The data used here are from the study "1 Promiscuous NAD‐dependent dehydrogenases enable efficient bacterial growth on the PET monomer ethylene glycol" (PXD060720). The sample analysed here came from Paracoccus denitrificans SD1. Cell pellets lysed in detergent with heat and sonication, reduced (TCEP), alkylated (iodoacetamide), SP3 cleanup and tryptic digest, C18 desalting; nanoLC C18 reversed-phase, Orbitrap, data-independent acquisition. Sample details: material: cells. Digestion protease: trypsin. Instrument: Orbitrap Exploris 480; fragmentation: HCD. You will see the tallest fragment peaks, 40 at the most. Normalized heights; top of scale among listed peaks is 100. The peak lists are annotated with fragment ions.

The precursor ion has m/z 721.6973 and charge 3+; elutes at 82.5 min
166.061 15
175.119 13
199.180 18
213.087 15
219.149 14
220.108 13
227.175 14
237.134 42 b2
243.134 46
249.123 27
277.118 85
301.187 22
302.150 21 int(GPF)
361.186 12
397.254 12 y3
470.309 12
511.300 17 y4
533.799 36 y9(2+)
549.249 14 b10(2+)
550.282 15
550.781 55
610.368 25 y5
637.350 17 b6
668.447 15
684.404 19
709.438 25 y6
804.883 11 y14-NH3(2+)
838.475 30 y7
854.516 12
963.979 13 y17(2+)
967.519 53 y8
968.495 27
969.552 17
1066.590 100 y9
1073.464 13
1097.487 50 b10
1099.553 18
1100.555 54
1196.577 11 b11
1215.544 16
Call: VHGPFVSDEEVEEVVNHLK [almost certain]
Mods: none; Elemental formula: C96H147N25O32; Matched intensity: 46%; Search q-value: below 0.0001; From protein: DNA translocase FtsK (Pden_2673, A1B5G6); Taxon: Paracoccus denitrificans; Residues the ladder does not order: V1-H2, G3-V6, S7-E10, H17-K19